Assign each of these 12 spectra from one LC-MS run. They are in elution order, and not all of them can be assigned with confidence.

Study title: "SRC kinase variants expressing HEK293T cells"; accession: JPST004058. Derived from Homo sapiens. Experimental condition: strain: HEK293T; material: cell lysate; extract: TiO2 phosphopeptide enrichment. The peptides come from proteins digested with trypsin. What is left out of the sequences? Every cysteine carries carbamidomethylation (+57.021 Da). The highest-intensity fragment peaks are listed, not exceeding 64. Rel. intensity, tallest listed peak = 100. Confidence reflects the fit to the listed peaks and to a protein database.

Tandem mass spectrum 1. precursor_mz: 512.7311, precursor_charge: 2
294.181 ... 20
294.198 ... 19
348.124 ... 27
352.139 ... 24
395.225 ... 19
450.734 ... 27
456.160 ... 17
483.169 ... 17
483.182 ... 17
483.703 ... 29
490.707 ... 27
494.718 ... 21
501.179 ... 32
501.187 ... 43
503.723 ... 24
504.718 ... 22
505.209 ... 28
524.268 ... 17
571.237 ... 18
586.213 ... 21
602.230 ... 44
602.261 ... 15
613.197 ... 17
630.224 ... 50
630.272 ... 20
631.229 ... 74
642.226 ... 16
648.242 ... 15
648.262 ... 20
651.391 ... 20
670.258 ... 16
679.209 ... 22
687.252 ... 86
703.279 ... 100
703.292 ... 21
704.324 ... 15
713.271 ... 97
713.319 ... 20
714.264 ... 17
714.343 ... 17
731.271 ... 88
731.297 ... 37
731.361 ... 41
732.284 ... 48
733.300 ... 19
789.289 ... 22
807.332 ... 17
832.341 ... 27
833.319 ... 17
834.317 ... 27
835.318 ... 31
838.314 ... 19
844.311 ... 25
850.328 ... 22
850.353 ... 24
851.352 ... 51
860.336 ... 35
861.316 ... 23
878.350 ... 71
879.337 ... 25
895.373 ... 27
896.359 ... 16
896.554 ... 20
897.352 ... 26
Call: RTY(ph)ETFK
How sure: 95%
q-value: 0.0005 | Species: Homo sapiens
Annotation: {"294.18": "y2+", "395.23": "y3+", "483.17": "b3-H2O+", "501.19": "b3+", "503.72": "prec-H2O++", "524.27": "y4+", "602.23": "a4+", "613.20": "b4-NH3+", "630.22": "b4+", "703.28": "a5+", "713.27": "b5-H2O+", "714.26": "b5-NH3+", "731.27": "b5+", "850.33": "y6-H2O+", "860.34": "b6-H2O+", "861.32": "b6-NH3+", "878.35": "b6+"}

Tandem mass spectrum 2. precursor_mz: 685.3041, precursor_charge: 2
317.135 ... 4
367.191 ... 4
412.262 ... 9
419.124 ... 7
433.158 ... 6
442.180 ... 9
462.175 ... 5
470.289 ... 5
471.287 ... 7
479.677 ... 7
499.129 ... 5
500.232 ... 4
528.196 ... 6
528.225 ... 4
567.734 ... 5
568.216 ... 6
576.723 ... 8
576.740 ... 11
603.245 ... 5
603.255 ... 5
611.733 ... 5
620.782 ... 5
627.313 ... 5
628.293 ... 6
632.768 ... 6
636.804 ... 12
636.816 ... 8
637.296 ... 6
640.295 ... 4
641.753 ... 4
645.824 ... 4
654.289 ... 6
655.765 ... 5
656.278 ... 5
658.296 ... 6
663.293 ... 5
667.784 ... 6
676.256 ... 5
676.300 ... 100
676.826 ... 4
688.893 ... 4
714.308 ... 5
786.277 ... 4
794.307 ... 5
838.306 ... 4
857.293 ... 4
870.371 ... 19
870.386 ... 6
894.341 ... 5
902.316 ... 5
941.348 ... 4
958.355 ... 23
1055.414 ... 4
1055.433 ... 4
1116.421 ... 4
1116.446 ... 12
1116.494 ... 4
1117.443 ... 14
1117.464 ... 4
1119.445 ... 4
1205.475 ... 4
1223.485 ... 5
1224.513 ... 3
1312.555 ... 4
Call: RPMDGTY(ph)GPPAK
How sure: 99%
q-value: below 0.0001 | Species: Homo sapiens
Annotation: {"367.19": "b3-H2O+", "412.26": "y4+", "479.68": "b8++", "500.23": "b4+", "528.20": "b9++", "567.73": "b10-H2O++", "568.22": "b10-NH3++", "576.72": "b10++", "603.25": "b11-H2O++", "640.30": "b6-H2O+", "658.30": "b6+", "676.30": "prec-H2O++", "870.37": "y8+", "958.36": "b8+", "1055.41": "b9+", "1116.45": "y10+", "1117.44": "y10+ 13C", "1205.48": "b11-H2O+", "1223.49": "b11+"}

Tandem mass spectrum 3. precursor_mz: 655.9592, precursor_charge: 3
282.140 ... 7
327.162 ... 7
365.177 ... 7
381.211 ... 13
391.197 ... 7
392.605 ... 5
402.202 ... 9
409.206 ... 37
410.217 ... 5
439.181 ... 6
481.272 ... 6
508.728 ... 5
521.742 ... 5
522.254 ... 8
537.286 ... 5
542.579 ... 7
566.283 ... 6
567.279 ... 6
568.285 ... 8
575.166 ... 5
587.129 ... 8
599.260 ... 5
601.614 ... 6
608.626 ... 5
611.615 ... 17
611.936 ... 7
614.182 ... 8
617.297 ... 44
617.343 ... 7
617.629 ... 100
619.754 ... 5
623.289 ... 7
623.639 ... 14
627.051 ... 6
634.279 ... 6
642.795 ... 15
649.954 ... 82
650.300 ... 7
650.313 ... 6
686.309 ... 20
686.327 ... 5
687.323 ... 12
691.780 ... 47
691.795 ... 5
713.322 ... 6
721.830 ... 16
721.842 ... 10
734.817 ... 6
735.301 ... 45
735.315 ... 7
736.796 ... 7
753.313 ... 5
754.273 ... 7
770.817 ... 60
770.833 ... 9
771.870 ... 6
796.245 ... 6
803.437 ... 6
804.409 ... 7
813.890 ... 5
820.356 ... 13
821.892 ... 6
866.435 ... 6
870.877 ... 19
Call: QPTVASPAES(ph)DEENRQK
How sure: 90%
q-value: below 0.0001 | Species: Homo sapiens
Annotation: {"327.16": "b3+", "402.20": "y6++", "409.21": "b4-NH3+", "566.28": "b6-H2O+", "567.28": "b6-NH3+", "623.29": "prec-H3PO4+++", "642.80": "y11-H3PO4++", "649.95": "prec-H2O+++", "686.31": "y12-H3PO4++", "691.78": "y11++", "721.83": "y13-H3PO4++", "735.30": "y12++", "770.82": "y13++", "820.36": "y14++", "821.89": "y15-H3PO4++", "870.88": "y15++"}

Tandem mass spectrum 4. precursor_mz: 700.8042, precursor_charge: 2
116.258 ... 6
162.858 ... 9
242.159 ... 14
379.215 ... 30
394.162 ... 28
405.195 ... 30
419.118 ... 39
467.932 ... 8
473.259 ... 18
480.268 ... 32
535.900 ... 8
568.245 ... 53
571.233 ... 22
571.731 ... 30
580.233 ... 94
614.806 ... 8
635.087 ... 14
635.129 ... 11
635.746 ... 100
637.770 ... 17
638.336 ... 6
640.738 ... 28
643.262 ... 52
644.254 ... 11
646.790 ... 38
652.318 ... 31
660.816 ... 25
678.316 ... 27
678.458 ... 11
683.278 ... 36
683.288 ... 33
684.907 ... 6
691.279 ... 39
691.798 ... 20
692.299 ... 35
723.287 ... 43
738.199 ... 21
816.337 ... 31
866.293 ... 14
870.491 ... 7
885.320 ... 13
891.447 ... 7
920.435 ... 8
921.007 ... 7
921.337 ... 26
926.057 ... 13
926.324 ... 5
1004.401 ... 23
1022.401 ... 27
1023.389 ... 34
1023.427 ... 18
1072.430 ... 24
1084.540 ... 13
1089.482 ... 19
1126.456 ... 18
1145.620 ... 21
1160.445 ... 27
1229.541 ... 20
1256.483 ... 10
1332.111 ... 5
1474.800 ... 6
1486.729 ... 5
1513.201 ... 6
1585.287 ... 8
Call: LQHTY(ph)LCEEK
How sure: 99%
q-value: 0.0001 | Species: Homo sapiens
Annotation: {"379.22": "b3+", "405.20": "y3+", "571.23": "y8-H2O++", "571.73": "y8-H2O++ 13C", "580.23": "y8++", "635.75": "y9-NH3++", "644.25": "y9++", "678.32": "y5+", "691.80": "prec-H2O++", "692.30": "prec-NH3++", "723.29": "b5+", "921.34": "y6+", "1022.40": "y7+"}

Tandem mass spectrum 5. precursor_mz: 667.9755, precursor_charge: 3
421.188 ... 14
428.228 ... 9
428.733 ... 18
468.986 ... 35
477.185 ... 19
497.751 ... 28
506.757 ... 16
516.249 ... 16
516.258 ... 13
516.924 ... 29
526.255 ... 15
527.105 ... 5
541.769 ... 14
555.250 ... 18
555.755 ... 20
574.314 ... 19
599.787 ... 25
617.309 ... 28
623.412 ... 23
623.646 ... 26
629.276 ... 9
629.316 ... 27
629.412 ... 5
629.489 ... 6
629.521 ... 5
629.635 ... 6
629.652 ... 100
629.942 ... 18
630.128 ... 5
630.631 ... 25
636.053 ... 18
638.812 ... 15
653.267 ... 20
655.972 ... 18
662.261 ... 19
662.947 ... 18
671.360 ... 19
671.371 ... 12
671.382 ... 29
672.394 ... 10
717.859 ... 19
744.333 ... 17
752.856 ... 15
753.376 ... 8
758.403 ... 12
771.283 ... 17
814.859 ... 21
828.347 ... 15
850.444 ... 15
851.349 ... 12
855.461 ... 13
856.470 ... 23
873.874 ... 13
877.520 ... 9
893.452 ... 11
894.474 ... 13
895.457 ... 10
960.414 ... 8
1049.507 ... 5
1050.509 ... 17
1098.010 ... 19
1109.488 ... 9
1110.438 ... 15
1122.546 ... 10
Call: VRQPEGPESS(ph)PSPAGAVEK
How sure: 65%
Alternatives: VRQPEGPES(ph)SPSPAGAVEK (25%)
The site of the modification is ambiguous.
Species: Homo sapiens
Annotation under the best match: {"428.23": "y9++", "555.25": "y11++", "555.76": "y11++ 13C", "574.31": "y6+", "617.31": "b12-H3PO4++", "671.37": "y7+", "758.40": "y8+", "855.46": "y9+", "873.87": "y17++", "893.45": "b8+", "1049.51": "b10-H3PO4+", "1109.49": "y11+"}

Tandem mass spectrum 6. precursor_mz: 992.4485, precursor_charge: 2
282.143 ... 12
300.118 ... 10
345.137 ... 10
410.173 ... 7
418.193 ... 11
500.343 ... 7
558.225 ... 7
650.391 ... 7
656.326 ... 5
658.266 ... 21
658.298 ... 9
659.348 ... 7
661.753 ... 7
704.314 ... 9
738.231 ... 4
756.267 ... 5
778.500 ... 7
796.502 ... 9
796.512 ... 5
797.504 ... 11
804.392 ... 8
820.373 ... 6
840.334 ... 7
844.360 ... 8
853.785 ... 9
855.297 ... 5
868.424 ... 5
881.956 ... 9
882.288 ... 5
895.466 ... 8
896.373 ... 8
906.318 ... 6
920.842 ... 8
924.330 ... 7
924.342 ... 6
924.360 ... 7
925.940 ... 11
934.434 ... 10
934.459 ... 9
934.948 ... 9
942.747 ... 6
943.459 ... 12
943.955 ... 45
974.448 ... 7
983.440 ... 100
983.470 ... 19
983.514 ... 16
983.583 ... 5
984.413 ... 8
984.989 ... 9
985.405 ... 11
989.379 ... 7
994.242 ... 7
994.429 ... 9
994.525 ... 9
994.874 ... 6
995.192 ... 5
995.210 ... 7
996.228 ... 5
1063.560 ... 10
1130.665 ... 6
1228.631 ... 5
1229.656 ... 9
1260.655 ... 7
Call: ETNTET(ph)PAPS(ph)PTVVRPK
How sure: 65%
Alternatives: ETNT(ph)ETPAPS(ph)PTVVRPK (20%)
The site of the modification is ambiguous.
Species: Homo sapiens
Annotation under the best match: {"345.14": "b3+", "650.39": "internal PTVVRP", "658.27": "b6-H3PO4+", "738.23": "b6-H2O+", "778.50": "y7-H2O+", "796.50": "y7+", "820.37": "y14++", "906.32": "b8-H2O+", "924.33": "b8+", "943.46": "prec-H3PO4++", "983.44": "prec-H2O++", "1130.67": "y11-H3PO4+", "1228.63": "y11+"}

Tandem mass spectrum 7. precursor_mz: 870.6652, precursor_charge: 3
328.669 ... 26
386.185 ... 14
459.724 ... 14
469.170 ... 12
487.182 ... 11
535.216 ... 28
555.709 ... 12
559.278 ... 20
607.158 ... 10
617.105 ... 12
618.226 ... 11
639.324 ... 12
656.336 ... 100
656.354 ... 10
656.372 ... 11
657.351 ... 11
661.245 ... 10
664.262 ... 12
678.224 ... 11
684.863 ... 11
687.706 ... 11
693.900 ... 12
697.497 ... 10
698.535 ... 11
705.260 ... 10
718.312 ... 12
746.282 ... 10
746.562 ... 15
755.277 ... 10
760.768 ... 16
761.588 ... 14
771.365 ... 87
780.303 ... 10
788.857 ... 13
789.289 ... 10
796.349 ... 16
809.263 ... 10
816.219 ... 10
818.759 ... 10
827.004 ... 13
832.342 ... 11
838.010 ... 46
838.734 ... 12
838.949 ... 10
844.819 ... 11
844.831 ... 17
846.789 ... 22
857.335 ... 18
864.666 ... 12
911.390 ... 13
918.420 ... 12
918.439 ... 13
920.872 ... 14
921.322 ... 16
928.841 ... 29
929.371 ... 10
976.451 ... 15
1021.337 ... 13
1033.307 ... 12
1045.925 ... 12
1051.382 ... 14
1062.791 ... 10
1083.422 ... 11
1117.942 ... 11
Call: NYAGEEEEEGSGSS(ph)EGFDPPATDR
How sure: 35%
Alternatives: NYAGEEEEEGSGS(ph)SEGFDPPATDR (30%); NYAGEEEEEGS(ph)GSSEGFDPPATDR (25%)
The site of the modification is ambiguous.
Species: Homo sapiens
Annotation under the best match: {"328.67": "y6++", "386.19": "y7++", "459.72": "y8++", "535.22": "b5+", "559.28": "y5+", "656.34": "y6+", "664.26": "b6+", "771.37": "y7+", "780.30": "y15++", "838.01": "prec-H3PO4+++", "844.83": "y16++", "864.67": "prec-H2O+++", "918.44": "y8+", "1051.38": "b9+", "1117.94": "y22-H3PO4++"}

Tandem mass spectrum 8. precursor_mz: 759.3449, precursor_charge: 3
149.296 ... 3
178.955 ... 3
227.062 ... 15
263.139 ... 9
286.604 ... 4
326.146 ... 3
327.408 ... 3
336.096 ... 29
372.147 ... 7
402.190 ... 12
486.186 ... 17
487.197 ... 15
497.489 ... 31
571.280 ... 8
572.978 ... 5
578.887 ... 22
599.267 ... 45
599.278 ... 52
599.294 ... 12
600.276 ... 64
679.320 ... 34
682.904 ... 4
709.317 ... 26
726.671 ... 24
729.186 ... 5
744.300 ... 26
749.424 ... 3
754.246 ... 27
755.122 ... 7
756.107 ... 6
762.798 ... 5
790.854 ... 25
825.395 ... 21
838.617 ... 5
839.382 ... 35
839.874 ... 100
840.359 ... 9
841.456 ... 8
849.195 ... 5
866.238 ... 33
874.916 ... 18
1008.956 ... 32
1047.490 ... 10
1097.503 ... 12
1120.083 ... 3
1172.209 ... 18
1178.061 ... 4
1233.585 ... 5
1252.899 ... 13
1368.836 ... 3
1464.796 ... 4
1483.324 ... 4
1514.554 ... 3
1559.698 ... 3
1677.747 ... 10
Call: DQQNLPYGVTPAS(ph)PSGHSQGR
How sure: 60%
Alternatives: DQQNLPYGVT(ph)PASPSGHSQGR (25%)
The site of the modification is ambiguous.
Species: Homo sapiens
Annotation under the best match: {"227.06": "b2-NH3+", "336.10": "internal PAS(ph)", "372.15": "b3+", "486.19": "b4+", "571.28": "a5+", "599.28": "b5+", "709.32": "y14++", "726.67": "prec-H3PO4+++", "790.85": "y15++", "825.40": "y8+", "839.38": "y16++", "1677.75": "y16+"}

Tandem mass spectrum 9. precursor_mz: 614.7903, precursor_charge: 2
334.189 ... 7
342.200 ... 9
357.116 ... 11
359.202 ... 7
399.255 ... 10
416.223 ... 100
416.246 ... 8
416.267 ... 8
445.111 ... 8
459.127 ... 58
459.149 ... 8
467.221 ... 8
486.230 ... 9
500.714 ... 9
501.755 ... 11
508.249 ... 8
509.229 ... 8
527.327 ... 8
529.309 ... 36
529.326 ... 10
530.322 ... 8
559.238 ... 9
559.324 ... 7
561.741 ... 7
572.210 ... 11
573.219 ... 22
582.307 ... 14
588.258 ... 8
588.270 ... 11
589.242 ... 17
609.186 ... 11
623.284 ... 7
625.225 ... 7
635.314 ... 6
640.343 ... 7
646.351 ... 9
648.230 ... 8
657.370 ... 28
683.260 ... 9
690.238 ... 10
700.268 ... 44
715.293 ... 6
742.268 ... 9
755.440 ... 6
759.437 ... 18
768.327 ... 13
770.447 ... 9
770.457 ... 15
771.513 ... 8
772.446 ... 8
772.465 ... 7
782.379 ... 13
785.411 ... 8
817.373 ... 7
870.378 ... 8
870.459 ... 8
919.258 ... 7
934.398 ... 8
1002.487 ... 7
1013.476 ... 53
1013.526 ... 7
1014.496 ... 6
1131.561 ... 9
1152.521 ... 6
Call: SQY(ph)LQLGPSR
How sure: 99%
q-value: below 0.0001 | Species: Homo sapiens
Annotation: {"359.20": "y3+", "416.22": "y4+", "459.13": "b3+", "529.31": "y5+", "572.21": "b4+", "640.34": "y6-NH3+", "657.37": "y6+", "700.27": "b5+", "770.45": "y7+", "870.38": "b7+", "1013.48": "y8+"}

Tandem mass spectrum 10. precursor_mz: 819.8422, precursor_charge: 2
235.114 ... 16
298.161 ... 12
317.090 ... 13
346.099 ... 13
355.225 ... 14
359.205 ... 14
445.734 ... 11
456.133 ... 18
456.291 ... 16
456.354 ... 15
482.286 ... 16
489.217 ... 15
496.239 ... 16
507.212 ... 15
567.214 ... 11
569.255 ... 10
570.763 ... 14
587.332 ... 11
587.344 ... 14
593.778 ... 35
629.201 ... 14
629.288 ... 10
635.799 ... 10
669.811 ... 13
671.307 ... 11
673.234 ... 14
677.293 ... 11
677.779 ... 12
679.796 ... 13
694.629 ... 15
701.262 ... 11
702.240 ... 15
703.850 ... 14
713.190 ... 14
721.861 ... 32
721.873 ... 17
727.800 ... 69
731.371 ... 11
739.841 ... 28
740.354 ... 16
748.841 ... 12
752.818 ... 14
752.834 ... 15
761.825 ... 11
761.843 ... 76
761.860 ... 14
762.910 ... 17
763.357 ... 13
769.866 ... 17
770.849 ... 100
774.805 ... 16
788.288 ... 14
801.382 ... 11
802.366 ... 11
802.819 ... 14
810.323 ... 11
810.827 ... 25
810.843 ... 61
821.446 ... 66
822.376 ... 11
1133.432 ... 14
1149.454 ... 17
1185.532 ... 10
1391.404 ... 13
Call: S(ph)PTSPTS(ph)PHMPALR
How sure: 40%
Alternatives: SPTS(ph)PTS(ph)PHMPALR (30%); SPT(ph)SPTS(ph)PHMPALR (15%)
The site of the modification is ambiguous.
Species: Homo sapiens
Annotation under the best match: {"445.73": "y8-H3PO4++", "456.29": "y4+", "587.33": "y5+", "593.78": "y10++", "770.85": "prec-H3PO4++", "810.84": "prec-H2O++", "821.45": "y7+"}

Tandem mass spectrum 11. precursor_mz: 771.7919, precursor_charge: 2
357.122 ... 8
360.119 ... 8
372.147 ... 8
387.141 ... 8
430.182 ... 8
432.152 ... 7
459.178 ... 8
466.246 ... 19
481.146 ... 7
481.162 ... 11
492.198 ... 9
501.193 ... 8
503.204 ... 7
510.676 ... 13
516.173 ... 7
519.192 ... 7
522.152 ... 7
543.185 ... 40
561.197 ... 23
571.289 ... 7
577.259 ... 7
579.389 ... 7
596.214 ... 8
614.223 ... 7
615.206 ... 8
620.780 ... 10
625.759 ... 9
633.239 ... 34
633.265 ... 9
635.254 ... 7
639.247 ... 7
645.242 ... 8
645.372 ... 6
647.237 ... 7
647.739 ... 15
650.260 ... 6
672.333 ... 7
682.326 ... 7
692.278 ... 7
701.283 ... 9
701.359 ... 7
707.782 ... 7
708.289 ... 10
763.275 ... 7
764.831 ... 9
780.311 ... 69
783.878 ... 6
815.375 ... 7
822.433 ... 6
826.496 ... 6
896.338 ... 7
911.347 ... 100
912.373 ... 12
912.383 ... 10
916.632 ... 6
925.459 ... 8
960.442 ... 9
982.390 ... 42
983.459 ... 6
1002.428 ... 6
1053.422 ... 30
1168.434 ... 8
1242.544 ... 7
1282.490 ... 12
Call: EMNDAAMFY(ph)TNR
How sure: 99%
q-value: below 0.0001 | Species: Homo sapiens
Annotation: {"357.12": "b3-H2O+", "432.15": "internal MNDA", "543.19": "b5-H2O+", "561.20": "b5+", "614.22": "b6-H2O+", "615.21": "b6-NH3+", "633.24": "y4+", "763.28": "b7+", "780.31": "y5+", "911.35": "y6+", "982.39": "y7+", "1053.42": "y8+", "1282.49": "y10+"}

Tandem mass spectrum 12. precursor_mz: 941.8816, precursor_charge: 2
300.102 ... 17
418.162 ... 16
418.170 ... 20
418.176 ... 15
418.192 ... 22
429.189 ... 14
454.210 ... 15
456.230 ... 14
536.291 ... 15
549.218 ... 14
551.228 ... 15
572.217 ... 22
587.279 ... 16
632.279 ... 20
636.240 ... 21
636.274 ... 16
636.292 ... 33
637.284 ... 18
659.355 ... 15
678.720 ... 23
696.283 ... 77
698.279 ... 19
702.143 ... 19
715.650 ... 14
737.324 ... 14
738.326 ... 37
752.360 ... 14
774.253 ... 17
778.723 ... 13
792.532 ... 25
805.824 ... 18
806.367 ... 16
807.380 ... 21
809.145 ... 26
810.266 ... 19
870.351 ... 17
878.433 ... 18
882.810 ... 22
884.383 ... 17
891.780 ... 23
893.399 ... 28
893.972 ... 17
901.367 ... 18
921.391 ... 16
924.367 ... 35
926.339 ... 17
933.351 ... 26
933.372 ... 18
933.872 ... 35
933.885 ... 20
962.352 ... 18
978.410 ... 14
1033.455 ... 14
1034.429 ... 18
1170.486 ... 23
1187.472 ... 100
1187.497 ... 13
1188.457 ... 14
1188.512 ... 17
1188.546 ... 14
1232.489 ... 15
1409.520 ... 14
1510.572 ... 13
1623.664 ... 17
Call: M(ox)NGVMFPGNS(ph)PSYTER
How sure: 75%
Alternatives: MNGVM(ox)FPGNS(ph)PSYTER (15%)
The site of the modification is ambiguous.
Species: Homo sapiens
Annotation under the best match: {"418.18": "b4+", "549.22": "b5+", "696.28": "b6+", "752.36": "y6+", "933.37": "prec-NH3++", "933.87": "prec-NH3++ 13C", "1187.47": "y10+"}